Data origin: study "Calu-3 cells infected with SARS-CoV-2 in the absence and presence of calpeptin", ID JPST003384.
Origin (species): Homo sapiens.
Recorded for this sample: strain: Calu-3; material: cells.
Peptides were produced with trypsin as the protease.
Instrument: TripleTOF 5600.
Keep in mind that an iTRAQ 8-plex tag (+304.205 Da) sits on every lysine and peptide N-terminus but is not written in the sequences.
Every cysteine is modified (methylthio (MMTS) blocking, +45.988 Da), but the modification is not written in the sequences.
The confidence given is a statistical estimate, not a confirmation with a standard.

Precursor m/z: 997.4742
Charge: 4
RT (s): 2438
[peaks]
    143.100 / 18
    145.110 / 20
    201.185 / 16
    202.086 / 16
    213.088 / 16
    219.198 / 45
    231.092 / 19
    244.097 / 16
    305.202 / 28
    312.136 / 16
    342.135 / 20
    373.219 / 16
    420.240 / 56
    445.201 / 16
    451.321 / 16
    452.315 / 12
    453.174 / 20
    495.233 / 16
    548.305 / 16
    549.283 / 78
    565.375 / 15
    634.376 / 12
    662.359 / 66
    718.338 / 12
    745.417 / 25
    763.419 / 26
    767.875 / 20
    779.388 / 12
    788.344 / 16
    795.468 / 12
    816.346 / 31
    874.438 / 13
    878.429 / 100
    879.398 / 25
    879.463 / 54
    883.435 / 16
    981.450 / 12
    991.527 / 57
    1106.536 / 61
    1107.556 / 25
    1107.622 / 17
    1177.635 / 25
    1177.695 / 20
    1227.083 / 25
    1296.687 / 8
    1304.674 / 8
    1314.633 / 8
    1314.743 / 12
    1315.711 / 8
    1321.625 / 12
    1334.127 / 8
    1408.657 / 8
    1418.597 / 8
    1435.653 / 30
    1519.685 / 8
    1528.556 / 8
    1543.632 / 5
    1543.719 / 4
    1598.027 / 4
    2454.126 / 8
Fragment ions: y1 +K (451.321); y8 (1177.635); y19^2+ (1227.083); b1 +D (420.240); b2 +E (549.283); b3 +L (662.359); b4 +T (763.419); b5 +D (878.429); b6 +L (991.527); b7 +D (1106.536); b9 +QS (1321.625); y9-18 (1296.687); b4-18 (745.417); a3 (634.376); int GEEH (453.174)
Putative peptide: DELTDLDQSNVTEETPEGEEHHPVADTENK
Confidence: 90%
Modified residues: only the fixed ones | Chemical formula: C152[13C]14H260N44[15N]2O67 | Monoisotopic mass: 3985.8762 Da | Precursor error: -2.1 ppm | Explained intensity: 44% | Bond coverage: 11 of 29 | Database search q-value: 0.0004